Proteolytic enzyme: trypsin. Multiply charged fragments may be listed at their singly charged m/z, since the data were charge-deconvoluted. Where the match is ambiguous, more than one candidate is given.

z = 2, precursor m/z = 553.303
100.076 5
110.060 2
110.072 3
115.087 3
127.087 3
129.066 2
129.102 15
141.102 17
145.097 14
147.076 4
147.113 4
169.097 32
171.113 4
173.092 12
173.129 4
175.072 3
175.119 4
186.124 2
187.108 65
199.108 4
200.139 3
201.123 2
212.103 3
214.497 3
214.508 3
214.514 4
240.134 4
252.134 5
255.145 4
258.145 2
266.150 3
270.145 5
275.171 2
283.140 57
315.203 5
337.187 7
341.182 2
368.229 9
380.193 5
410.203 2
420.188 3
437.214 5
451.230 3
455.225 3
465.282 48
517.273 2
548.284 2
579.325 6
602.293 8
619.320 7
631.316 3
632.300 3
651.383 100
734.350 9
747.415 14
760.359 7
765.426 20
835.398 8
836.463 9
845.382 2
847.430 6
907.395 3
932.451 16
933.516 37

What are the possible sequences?
  ATPANPPAAKPA - 0.99

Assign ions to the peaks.
651.38 y7 | 187.11 y2 | 283.14 internal-PAN | 465.28 internal-PPAAK | 933.52 y10 | 169.10 y2-H2O | 765.43 y8 | 145.10 a2 | 173.09 b2 | 836.46 y9 | 368.23 y4-H2O | 337.19 internal-PPAA | 380.19 internal-PANP | 252.13 b3-H2O | 437.21 b5-H2O | 270.15 b3 | 315.20 y3 | 199.11 internal-TP | 171.11 internal-TP-CO | 240.13 internal-PAA | 200.14 internal-AK | 632.30 b7-NH3 | 266.15 internal-PPA | 631.32 b7-H2O | 455.23 b5 | 212.10 internal-NP | 548.28 internal-PANPPA | 341.18 b4